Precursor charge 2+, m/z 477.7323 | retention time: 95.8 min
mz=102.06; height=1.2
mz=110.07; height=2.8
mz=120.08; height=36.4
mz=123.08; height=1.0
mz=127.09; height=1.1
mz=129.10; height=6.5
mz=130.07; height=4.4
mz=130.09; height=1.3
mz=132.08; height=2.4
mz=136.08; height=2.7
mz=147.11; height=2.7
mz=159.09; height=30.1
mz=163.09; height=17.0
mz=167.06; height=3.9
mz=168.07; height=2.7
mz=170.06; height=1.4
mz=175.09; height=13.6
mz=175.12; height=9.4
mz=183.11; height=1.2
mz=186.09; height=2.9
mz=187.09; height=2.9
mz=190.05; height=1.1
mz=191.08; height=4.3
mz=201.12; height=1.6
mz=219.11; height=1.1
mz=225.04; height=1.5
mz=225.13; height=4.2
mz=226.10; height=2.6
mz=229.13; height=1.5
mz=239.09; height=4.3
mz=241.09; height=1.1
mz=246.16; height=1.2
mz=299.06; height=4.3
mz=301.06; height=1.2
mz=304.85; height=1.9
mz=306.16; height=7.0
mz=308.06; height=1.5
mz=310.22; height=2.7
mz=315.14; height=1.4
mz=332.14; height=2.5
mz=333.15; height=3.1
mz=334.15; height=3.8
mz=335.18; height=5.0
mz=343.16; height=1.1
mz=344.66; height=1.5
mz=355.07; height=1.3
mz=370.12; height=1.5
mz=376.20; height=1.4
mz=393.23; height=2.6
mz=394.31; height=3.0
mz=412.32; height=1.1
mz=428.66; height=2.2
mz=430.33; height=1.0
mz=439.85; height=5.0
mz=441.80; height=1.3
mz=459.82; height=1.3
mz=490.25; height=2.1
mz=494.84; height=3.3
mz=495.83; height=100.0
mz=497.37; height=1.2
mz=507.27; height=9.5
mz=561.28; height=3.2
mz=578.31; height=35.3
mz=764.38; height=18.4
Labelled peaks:
m/z 175.12: y_1 +R
m/z 246.16: y_2 +A
m/z 393.23: y_3 +F
m/z 507.27: y_4 +N
m/z 578.31: y_5 +A
m/z 764.38: y_6 +W
m/z 191.08: b_1 +(carb)-F
m/z 229.13: y_2-17
m/z 376.20: y_3-17
m/z 490.25: y_4-17
m/z 561.28: y_5-17
m/z 163.09: a_1
m/z 186.09: int AN
m/z 219.11: int FA
m/z 333.15: int ANF
m/z 120.08: imm. F
m/z 159.09: imm. W
First choice: (carb)-FWANFAR
Assignment confidence: very high, 99%
Not ruled out: -
Mods: carbamylation on the N-terminus; Elemental formula: C46H59N13O10; Monoisotopic mass: 953.4508 Da; Precursor mass error: -0.8 ppm; Share of listed intensity explained: 44%; From protein: Liver carboxylesterase 1 (CES1, P23141); Residues: 499-505; Protein's organism: Homo sapiens

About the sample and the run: Sample species: Homo sapiens. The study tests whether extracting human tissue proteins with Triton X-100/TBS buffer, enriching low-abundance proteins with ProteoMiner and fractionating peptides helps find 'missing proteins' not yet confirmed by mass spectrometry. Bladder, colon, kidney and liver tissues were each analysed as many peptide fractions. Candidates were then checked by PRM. Digested with trypsin. The peptide ions were fragmented by HCD.